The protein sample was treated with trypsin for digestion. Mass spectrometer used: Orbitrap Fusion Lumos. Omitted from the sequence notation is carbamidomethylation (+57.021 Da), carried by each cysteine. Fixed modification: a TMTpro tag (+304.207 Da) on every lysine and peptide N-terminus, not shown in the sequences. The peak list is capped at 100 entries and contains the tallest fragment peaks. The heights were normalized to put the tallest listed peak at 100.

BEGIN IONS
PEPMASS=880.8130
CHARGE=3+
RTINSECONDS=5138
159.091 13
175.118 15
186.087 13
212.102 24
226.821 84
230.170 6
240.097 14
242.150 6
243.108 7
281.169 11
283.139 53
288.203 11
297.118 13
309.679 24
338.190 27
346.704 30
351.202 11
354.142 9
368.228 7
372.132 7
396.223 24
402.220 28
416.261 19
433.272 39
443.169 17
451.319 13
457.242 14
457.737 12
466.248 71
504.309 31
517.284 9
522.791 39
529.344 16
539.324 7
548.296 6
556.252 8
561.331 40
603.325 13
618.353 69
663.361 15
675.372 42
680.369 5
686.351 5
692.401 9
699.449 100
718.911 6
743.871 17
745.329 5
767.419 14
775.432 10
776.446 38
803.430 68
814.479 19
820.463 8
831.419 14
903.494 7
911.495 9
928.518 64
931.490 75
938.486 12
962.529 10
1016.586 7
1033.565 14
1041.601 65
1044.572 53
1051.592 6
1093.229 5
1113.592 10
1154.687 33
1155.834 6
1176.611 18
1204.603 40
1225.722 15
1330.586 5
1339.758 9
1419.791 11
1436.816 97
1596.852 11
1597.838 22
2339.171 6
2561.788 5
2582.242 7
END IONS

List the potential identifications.
QAGGGQQLCPNALINDGLLQLR
Est. probability: 0.99

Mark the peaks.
[(175.118, "y1"), (186.087, "int(GQ)"), (212.102, "int(PN)"), (242.150, "int(QL)"), (243.108, "int(GGQ)"), (283.139, "int(PNA)"), (288.203, "y2"), (372.132, "int(CPN)"), (396.223, "int(PNAL)"), (416.261, "y3"), (433.272, "b1"), (443.169, "int(CPNA)"), (504.309, "b2"), (529.344, "y4"), (561.331, "b3"), (618.353, "b4"), (675.372, "b5"), (699.449, "y6"), (718.911, "y13^2"), (775.432, "a6"), (803.430, "b6"), (814.479, "y7"), (903.494, "a7"), (911.495, "y8-NH3"), (928.518, "y8"), (931.490, "b7"), (1041.601, "y9"), (1044.572, "b8"), (1154.687, "y10"), (1176.611, "a9"), (1204.603, "b9"), (1225.722, "y11"), (1339.758, "y12"), (1419.791, "y13-NH3"), (1436.816, "y13"), (1596.852, "y14")]

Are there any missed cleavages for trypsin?
None present.

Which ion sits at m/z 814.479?
Peak m/z 814.479 -> y7: the last 7 residues (DGLLQLR), charge 1+.

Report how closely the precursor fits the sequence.
Calculated m/z 880.8119 implies an error of +1.3 ppm.

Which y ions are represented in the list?
y1, y2, y3, y4, y6, y7, y8, y9, y10, y11, y12, y13 and y14.